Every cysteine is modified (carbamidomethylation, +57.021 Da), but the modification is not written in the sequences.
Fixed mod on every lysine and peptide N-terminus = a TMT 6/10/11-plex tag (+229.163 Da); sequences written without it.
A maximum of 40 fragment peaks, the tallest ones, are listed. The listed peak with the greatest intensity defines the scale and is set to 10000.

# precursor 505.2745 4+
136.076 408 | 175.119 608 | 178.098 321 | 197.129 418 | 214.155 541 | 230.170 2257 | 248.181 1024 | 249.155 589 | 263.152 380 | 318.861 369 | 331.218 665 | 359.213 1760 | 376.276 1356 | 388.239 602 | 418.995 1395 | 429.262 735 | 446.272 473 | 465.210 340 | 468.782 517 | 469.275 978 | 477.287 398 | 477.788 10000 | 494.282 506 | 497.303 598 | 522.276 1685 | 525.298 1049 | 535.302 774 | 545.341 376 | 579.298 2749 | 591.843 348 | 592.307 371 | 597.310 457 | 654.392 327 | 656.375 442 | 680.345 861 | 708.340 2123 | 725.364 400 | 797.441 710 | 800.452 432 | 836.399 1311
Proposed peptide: EYGEQIDPSTHRK
Confidence: almost certain
Mods: only the fixed ones
Cleavages seen: 9 of 12
From protein: Protein canopy homolog 2 (CNPY2, Q9Y2B0)
Position in protein: 91-103
Species: Homo sapiens
Order taken from the database: S9-R12
Peak annotations:
376.276 → y1
429.262 → y5++
477.788 → y6++
318.861 → y6+++
535.302 → y7++
591.843 → y8++
359.213 → b1
522.276 → b2
579.298 → b3
708.340 → b4
836.399 → b5
468.782 → y6-H2O++
469.275 → y6-NH3++
331.218 → a1
494.282 → a2
680.345 → a4
136.076 → imm Y
230.170 → tag ion

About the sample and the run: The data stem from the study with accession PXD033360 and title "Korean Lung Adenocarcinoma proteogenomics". Sampled organism(s): Homo sapiens. Proteogenomic study of lung adenocarcinoma in never-smokers lacking EGFR and ALK alterations, integrating genome, transcriptome and TMT-based proteome and phosphoproteome of tumors and adjacent normal tissue. Tumors were classified into proliferation, immune, angiogenesis and metabolism subgroups with distinct outcomes. Each run is one high-pH fraction of a TMT 10-plex set mixing several patients' samples. Conditions of this sample: material: lung tissue; clinical group: never-smoker lung adenocarcinoma without EGFR or ALK alteration; extract: tryptic peptides, high-pH reversed-phase fraction, global proteome; fraction: 22. The proteins were cleaved with trypsin. Mass spectrometer: Q Exactive. Fragmentation method: HCD.